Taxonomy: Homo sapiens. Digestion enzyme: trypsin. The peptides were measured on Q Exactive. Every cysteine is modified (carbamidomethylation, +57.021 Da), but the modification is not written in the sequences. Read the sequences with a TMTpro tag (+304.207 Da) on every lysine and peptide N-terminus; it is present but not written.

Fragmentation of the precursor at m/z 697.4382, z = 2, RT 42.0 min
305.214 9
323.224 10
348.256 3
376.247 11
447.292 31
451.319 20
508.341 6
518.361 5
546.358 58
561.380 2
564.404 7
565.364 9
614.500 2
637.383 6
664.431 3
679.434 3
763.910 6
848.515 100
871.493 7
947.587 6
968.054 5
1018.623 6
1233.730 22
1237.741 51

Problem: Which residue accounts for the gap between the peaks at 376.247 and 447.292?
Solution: That is a gap of 71.045, so it matches alanine (A) (residue mass 71.037).

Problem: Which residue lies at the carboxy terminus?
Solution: Lysine, symbol K.

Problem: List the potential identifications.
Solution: AAVPSVNK, 99%

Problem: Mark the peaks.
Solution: 848.515 = y5, 546.358 = b3, 447.292 = b2, 451.319 = y1, 376.247 = b1, 565.364 = y2, 305.214 = intact tag, 947.587 = y6, 1018.623 = y7, 518.361 = a3, 664.431 = y3, 348.256 = a1

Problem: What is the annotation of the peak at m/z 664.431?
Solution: m/z 664.431, ion y3, the last 3 residues (VNK), charge 1+.

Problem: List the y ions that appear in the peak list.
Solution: y1, y2, y3, y5, y6 and y7.